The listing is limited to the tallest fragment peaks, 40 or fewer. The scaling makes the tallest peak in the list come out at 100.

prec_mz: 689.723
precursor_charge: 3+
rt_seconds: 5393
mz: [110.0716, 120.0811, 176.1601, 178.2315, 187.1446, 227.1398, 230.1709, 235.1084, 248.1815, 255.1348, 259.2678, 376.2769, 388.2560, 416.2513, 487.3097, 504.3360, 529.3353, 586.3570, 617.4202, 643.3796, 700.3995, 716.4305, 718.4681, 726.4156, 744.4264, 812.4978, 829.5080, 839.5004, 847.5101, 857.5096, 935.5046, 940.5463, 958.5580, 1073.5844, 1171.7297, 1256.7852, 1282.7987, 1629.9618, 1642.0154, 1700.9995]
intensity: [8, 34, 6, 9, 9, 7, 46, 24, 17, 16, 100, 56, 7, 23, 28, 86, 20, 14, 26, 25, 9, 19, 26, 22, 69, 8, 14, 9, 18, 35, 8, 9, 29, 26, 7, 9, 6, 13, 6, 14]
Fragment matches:
504.3360	y2+
744.4264	b5+
376.2769	y1+
230.1709	whole tag
857.5096	b6+
120.0811	imm(F)
958.5580	b7+
487.3097	y2-NH3+
718.4681	y4+
1073.5844	b8+
617.4202	y3+
643.3796	b4+
416.2513	b1+
726.4156	b5-H2O+
529.3353	b2+
716.4305	a5+
847.5101	y5+
829.5080	y5-H2O+
586.3570	b3+
839.5004	b6-H2O+
940.5463	b7-H2O+
388.2560	a1+
Proposed peptide: (tmt)-WLGGTLTN(deam)FETIQK(tmt) (98%)
Elemental formula: C90[13C]8H153N19[15N]2O27 | Monoisotopic mass: 2066.1454 Da | Matched intensity: 70% | Bonds covered: 13 of 13 | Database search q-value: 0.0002 | Protein's organism: Bacillus subtilis | Order taken from the database: none

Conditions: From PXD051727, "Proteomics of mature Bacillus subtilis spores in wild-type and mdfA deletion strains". Sample: Bacillus subtilis PY79. Sample conditions: strain: PY79; material: mature spores; extract: high pH reversed-phase peptide fraction; fraction: 6. Peptides were generated by digestion with trypsin. What were the spectra measured on? Orbitrap Fusion.